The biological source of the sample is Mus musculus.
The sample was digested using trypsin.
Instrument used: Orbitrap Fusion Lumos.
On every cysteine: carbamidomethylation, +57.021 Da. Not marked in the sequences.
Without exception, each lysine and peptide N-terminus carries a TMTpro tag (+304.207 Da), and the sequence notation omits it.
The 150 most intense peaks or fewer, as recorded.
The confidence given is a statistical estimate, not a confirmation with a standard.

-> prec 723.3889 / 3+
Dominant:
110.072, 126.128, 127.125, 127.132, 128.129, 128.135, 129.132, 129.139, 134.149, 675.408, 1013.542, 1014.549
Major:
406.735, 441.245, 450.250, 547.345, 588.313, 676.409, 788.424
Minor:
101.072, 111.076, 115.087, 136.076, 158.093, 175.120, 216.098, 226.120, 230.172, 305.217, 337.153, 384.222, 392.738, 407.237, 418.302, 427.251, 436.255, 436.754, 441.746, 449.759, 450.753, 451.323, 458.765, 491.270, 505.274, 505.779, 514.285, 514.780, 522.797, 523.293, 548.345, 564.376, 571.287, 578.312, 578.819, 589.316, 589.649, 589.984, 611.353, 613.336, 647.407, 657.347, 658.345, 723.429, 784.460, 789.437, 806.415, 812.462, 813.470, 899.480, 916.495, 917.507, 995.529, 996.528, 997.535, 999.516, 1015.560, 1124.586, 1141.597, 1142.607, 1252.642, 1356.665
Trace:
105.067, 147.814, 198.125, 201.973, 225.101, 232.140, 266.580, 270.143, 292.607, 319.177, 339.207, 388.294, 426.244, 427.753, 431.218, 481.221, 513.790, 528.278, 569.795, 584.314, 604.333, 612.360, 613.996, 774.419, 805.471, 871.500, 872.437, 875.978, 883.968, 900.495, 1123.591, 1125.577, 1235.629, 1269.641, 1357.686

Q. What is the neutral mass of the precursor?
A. Result 2167.145 Da; calc: (m/z − 1.00728) × 3.

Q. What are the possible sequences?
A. LEQHSQQPQLSPATSGR
Est. probability: 99%

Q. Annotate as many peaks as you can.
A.
- 101.072: Q immonium
- 110.072: H immonium
- 111.076: H immonium+i
- 126.128: reporter ion
- 127.125: reporter ion
- 127.132: reporter ion
- 128.129: reporter ion
- 128.135: reporter ion
- 129.132: reporter ion
- 129.139: reporter ion
- 134.149: reporter ion
- 158.093: y1-17
- 175.120: y1
- 198.125: internal QP-28
- 216.098: internal SQ
- 225.101: internal HS
- 226.120: internal QP
- 232.140: y2
- 305.217: intact tag
- 319.177: y3
- 406.735: b4^2
- 407.237: b4^2+i
- 418.302: b1
- 441.245: b5-18^2
- 441.746: b5-18^2+i
- 450.250: b5^2
- 450.753: b5^2+i
- 481.221: internal QHSQ
- 505.274: b6-18^2
- 505.779: b6-18^2+i
- 514.285: b6^2
- 523.293: internal PQLSP
- 547.345: b2
- 548.345: b2+i
- 569.795: b7-17^2
- 571.287: y6-17
- 578.312: b7^2
- 578.819: b7^2+i
- 588.313: y6
- 589.316: y6+i
- 647.407: a3
- 657.347: y7-18
- 675.408: b3
- 676.409: b3+i
- 788.424: y8
- 812.462: b4
- 813.470: b4+i
- 871.500: a5
- 899.480: b5
- 916.495: y9
- 917.507: y9+i
- 995.529: y10-18
- 996.528: y10-17
- 997.535: y10-17+i
- 1013.542: y10
- 1014.549: y10+i
- 1015.560: y10+2i
- 1123.591: y11-18
- 1124.586: y11-17
- 1141.597: y11
- 1142.607: y11+i
- 1235.629: b8-17
- 1252.642: b8
- 1269.641: y12
- 1356.665: y13

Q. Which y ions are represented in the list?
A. y1, y2, y3, y6, y8, y9, y10, y11, y12 and y13.